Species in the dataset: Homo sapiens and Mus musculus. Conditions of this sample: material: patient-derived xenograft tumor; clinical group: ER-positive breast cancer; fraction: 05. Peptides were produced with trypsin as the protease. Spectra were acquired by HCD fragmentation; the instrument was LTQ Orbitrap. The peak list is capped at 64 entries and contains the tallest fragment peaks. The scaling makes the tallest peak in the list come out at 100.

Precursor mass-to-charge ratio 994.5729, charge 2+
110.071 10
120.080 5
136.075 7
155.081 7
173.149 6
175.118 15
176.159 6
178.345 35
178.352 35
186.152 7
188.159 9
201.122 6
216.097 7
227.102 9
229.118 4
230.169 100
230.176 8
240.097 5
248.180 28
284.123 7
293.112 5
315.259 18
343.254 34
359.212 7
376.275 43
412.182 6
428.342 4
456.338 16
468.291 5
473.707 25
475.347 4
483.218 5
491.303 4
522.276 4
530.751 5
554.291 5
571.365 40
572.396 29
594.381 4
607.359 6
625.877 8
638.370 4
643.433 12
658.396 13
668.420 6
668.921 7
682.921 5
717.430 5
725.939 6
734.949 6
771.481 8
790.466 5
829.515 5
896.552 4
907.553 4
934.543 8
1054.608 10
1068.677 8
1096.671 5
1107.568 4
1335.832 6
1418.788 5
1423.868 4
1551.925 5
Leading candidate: [TMT6plex]-LIN[Deamidated]SLYPEGQAPVK[TMT6plex], confident
Chemical formula: C86[13C]8H152N18[15N]2O26
Calculated mass: 1987.1396 Da
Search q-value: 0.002
Species: Mus musculus
Stretches of unproven order: P7-Q10
Peaks accounted for: 136.075 imm Y | 230.169 whole tag | 284.123 int(PEG) | 315.259 a1+ | 343.254 b1+ | 376.275 y1+ | 412.182 int(PEGQ) | 428.342 a2+ | 456.338 b2+ | 475.347 y2+ | 483.218 int(PEGQA) | 571.365 b3+ | 572.396 y3+ | 643.433 y4+ | 658.396 b4+ | 771.481 b5+ | 934.543 b6+ | 1054.608 y8+